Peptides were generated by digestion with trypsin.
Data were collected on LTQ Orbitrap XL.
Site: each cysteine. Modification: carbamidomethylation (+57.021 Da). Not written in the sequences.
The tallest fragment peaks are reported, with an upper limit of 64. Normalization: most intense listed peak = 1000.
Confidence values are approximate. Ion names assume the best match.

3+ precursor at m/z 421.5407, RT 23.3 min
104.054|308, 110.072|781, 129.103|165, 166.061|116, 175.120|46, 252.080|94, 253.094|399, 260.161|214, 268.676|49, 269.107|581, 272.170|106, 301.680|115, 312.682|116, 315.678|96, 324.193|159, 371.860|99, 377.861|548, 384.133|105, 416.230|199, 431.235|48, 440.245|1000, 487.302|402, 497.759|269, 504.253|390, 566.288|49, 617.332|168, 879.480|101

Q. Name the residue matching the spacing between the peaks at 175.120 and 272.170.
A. Gap: 97.050 | Match: proline (P) | Residue mass: 97.053

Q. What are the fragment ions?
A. y1 = 175.120 | y2 = 272.170 | y4 = 487.302 | y5++ = 312.682 | y8 = 879.480 | y8++ = 440.245 | y9++ = 497.759 | y10++ = 566.288 | y10+++ = 377.861 | b2 = 269.107 | b3 = 384.133 | y8-H2O++ = 431.235 | internal HD = 253.094 | immonium M = 104.054 | immonium H = 110.072

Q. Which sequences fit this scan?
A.
* MHDPSAHSKPR - almost certain